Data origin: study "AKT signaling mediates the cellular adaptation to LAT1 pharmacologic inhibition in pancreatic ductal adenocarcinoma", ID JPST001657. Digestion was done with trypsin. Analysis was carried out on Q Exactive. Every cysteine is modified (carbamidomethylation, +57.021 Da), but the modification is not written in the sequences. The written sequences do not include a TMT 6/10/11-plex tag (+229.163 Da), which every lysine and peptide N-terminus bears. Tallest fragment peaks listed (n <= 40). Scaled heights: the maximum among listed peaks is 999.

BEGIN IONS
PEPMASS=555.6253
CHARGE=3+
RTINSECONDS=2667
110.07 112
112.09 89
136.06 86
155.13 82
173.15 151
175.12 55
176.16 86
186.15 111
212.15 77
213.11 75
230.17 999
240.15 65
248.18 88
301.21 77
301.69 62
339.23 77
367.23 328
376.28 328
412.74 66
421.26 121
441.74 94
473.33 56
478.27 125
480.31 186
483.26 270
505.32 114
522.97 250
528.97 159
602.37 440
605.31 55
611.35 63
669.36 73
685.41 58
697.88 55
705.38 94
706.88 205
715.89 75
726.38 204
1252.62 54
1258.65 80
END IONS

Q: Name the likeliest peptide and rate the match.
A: HIMDRT[Phospho]PEK, probability 0.99

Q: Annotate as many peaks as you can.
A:
| m/z | ion |
|---|---|
| 110.07 | imm H |
| 112.09 | imm R-NH3 |
| 230.17 | tag ion |
| 301.69 | y3++ |
| 339.23 | a1 |
| 367.23 | b1 |
| 376.28 | y1 |
| 421.26 | y5-H3PO4++ |
| 441.74 | b5++ |
| 480.31 | b2 |
| 483.26 | b6-H3PO4++ |
| 505.32 | y2 |
| 522.97 | parent-H3PO4+++ |
| 602.37 | y3 |
| 611.35 | b3 |
| 685.41 | y4-H3PO4 |
| 726.38 | b4 |

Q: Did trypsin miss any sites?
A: No cut occurred after R5, so the count is 1.